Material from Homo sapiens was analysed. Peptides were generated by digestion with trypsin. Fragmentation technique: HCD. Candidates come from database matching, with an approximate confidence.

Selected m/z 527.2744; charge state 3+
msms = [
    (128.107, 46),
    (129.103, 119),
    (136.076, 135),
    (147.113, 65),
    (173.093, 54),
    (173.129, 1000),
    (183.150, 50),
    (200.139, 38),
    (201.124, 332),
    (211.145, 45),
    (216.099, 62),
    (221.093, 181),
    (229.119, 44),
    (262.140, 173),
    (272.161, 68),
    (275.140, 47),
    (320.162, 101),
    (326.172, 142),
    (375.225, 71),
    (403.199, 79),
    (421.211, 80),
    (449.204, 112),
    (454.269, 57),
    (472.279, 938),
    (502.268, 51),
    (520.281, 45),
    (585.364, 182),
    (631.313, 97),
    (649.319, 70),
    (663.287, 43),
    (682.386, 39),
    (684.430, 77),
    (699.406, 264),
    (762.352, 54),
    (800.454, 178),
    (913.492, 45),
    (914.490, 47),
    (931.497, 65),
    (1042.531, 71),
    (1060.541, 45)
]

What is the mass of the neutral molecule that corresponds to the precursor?
1578.801 Da, the result of (m/z minus 1.00728) times 3.

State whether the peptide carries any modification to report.
No modifications to list.

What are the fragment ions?
147.11 y1 +K | 262.14 y2 +D | 375.23 y3 +L | 472.28 y4 +P | 585.36 y5 +L | 699.41 y6 +N | 800.45 y7 +T | 931.50 y8 +M | 1060.54 y9 +E | 201.12 b2 +TV | 421.21 b4 +YG | 520.28 b5 +V | 649.32 b6 +E | 129.10 y1-H2O | 454.27 y4-H2O | 682.39 y6-NH3 | 913.49 y8-H2O | 1042.53 y9-H2O | 403.20 b4-H2O | 502.27 b5-H2O | 631.31 b6-H2O | 762.35 b7-H2O | 173.13 a2 | 183.15 int. LP-CO | 211.15 int. LP | 216.10 int. TN | 221.09 int. YG | 229.12 int. VE | 320.16 int. VYG | 326.17 int. PLD | 449.20 int. YGVE | 136.08 imm Y | 914.49 y8-H2O M+1

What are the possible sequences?
TVYGVEMTNLPLDK [confident, 99%]

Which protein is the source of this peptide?
Ral GTPase-activating protein subunit alpha-2 (RALGAPA2, Q2PPJ7), residues 654 to 667.

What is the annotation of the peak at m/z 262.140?
The ion at m/z 262.140 is y2, corresponding to the last 2 residues (DK), charge 1+.

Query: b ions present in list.
b2, b4, b5 and b6.